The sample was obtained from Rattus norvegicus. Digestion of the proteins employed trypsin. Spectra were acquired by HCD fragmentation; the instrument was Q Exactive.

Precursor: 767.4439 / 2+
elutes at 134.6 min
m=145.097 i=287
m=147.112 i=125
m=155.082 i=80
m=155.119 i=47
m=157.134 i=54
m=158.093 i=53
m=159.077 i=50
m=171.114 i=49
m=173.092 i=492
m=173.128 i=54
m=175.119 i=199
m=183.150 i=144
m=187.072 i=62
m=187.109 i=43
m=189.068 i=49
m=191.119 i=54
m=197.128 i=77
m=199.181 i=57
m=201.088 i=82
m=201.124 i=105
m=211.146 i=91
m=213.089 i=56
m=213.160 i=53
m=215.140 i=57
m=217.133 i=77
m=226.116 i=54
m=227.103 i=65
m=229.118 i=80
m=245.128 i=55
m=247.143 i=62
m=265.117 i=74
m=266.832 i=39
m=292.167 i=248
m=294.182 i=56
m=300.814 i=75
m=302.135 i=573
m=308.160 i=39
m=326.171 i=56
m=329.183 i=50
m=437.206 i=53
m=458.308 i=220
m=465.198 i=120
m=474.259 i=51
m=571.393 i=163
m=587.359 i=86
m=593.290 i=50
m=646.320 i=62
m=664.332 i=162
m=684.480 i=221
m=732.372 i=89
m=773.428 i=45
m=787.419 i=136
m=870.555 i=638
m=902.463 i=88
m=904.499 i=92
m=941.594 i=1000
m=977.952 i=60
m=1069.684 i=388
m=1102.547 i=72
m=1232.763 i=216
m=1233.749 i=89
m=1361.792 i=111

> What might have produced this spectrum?
1. TAEYKAWLLGLLR	0.99

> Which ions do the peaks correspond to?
[(175.119, "y1"), (458.308, "y4"), (571.393, "y5"), (684.480, "y6"), (870.555, "y7"), (941.594, "y8"), (1069.684, "y9"), (1361.792, "y11"), (173.092, "b2"), (302.135, "b3"), (465.198, "b4"), (593.290, "b5"), (664.332, "b6"), (158.093, "y1-NH3"), (155.082, "b2-H2O"), (646.320, "b6-H2O"), (145.097, "a2"), (437.206, "a4"), (171.114, "int LG"), (201.088, "int AE"), (292.167, "int YK")]

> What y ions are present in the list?
y1, y4, y5, y6, y7, y8, y9 and y11.